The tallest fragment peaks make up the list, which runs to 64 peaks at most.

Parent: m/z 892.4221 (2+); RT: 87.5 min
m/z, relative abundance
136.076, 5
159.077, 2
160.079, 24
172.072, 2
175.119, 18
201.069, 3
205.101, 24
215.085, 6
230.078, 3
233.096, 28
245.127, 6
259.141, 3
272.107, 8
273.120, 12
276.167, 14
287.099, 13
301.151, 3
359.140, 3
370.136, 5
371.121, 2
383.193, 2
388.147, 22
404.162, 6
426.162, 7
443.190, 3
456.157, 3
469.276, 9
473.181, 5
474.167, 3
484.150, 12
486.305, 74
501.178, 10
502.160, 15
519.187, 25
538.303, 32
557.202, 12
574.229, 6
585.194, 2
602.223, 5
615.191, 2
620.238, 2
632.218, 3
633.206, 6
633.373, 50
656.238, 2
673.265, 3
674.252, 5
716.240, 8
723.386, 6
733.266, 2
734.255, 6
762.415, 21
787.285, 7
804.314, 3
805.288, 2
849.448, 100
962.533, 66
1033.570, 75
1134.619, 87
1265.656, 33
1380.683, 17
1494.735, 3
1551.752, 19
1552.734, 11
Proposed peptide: MTGNDMTALSEFPITR (99%)
Modifications: none
Elemental formula: C75H122N20O26S2
Precursor mass error: +0.9 ppm
Matched intensity: 81%
Bonds covered: 13 of 15
From protein: Glutathione S-transferase, N-terminal domain (Pden_2264, A1B4B2)
Organism: Paracoccus denitrificans
Precursor neutral mass: 1782.830 Da
What each peak is: y7 = 849.448, y10 = 1134.619, y9 = 1033.570, y4 = 486.305, y8 = 962.533, y5 = 633.373, y11 = 1265.656, b2 = 233.096, b5 = 519.187, a2 = 205.101, int(TGND) = 388.147, y6 = 762.415, y14 = 1551.752, y1 = 175.119, y12 = 1380.683, b5-NH3 = 502.160, y2 = 276.167, int(GND) = 287.099, int(TGN) = 273.120, b5-H2O = 501.178, y4-NH3 = 469.276, b3-H2O = 272.107, b6-NH3 = 633.206, int(FP) = 245.127, b7-NH3 = 734.255, b2-H2O = 215.085, b4 = 404.162, y13 = 1494.735, y2-NH3 = 259.141, b6-H2O = 632.218, int(ND) = 230.078, int(GN) = 172.072, b7-H2O = 733.266, b8-NH3 = 805.288, int(TG) = 159.077

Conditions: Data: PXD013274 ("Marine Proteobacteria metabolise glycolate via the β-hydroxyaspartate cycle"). Sample from Paracoccus denitrificans PD1222. Experimental condition: strain: PD1222; material: cells; time: mid-exponential phase; extract: SDS lysate, tryptic peptides (SP3). Proteins were digested with trypsin. Instrument for these spectra: Q Exactive.